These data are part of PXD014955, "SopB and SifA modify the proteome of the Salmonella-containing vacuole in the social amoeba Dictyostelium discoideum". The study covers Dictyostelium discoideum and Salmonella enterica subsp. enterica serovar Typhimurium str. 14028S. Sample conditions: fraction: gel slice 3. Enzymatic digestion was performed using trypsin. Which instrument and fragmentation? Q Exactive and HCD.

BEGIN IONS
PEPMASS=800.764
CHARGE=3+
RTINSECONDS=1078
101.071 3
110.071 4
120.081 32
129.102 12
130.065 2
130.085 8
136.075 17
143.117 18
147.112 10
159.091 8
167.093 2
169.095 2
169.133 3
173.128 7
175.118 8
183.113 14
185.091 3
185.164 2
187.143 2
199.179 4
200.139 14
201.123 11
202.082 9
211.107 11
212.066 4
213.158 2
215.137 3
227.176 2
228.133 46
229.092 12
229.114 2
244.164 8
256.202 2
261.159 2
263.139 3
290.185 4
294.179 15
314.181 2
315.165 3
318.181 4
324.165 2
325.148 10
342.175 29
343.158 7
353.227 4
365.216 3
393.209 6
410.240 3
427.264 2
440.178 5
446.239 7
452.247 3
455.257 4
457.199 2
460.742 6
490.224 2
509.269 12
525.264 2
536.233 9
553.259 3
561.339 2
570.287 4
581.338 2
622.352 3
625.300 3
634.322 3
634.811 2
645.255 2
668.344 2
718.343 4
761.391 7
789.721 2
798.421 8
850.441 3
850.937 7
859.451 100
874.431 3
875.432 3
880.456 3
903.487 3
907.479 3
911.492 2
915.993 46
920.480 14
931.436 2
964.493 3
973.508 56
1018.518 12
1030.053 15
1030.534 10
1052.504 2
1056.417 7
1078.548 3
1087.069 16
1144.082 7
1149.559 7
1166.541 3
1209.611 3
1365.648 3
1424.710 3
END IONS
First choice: LNNLDIPVRPGSGFPSNIGSAFK (99%)
Mods: none
Formula: C108H170N30O32
Backbone bonds with an ion: 15 of 22
Source protein: IPT/TIG domain-containing protein (DDB_G0281967, Q54T73)
Neutral mass: 2399.270 Da
Fragment annotation: [(120.081, "immonium F"), (129.102, "y1-H2O"), (130.085, "y1-NH3"), (147.112, "y1"), (183.113, "y3 2+"), (185.091, "internal PS"), (200.139, "a2"), (202.082, "internal SN"), (211.107, "b2-NH3"), (228.133, "b2"), (229.092, "internal NN"), (294.179, "y2"), (314.181, "a3"), (315.165, "internal SNI"), (324.165, "b3-H2O"), (325.148, "b3-NH3"), (342.175, "b3"), (343.158, "internal NLD"), (353.227, "internal PVR"), (365.216, "y3"), (427.264, "a4"), (452.247, "y4"), (455.257, "b4"), (457.199, "internal NNLD"), (460.742, "y9 2+"), (509.269, "y5"), (553.259, "b5-NH3"), (570.287, "b5"), (622.352, "y6"), (634.811, "y13 2+"), (761.391, "y15 2+"), (850.441, "y17-H2O 2+"), (850.937, "y17-NH3 2+"), (859.451, "y17 2+"), (907.479, "y18-NH3 2+"), (915.993, "y18 2+"), (920.480, "y9"), (964.493, "y19-H2O 2+"), (973.508, "y19 2+"), (1018.518, "b20 2+"), (1030.053, "y20 2+"), (1078.548, "y21-NH3 2+"), (1087.069, "y21 2+"), (1144.082, "y22 2+")]